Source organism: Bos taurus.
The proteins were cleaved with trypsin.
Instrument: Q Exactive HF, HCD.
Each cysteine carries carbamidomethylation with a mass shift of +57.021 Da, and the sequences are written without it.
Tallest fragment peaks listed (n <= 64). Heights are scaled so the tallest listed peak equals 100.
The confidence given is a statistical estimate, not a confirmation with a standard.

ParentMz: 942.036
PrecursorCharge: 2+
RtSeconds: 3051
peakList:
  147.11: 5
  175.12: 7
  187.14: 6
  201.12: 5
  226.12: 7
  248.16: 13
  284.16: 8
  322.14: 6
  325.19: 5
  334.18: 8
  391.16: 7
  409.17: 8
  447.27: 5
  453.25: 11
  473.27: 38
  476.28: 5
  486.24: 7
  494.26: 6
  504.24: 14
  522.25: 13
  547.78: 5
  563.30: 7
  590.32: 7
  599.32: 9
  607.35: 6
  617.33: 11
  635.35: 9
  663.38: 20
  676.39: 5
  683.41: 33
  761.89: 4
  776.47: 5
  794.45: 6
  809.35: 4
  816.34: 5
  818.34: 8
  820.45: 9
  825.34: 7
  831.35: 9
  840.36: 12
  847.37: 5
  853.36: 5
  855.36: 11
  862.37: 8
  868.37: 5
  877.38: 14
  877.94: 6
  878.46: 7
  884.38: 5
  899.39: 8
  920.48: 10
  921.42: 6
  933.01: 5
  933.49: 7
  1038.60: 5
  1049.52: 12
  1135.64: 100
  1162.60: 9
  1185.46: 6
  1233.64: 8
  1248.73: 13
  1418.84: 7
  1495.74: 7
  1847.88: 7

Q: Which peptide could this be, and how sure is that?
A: ISTYGLLPGGIQPLPQTK
Assignment confidence: 0.99
Competing matches: none

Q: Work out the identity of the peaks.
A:
147.11 y1
201.12 b2
226.12 internal-QP
248.16 y2
284.16 b3-H2O
322.14 internal-TYG
325.19 internal-LPGG
409.17 internal-STYG
453.25 internal-PGGIQ
473.27 y4
494.26 a5
504.24 b5-H2O
522.25 b5
607.35 a6
617.33 b6-H2O
635.35 b6
683.41 y6
794.45 y7-NH3
1038.60 y10
1135.64 y11
1248.73 y12
1418.84 y14

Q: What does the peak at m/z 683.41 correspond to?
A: The peak at m/z 683.41 belongs to y6, i.e. the last 6 residues (PLPQTK), charge 1+.

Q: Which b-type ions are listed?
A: b2, b5 and b6.

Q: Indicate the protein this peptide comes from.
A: CD2 associated protein (CD2AP, A0A3Q1ME19), residues 214 to 231.

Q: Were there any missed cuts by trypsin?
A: There are none.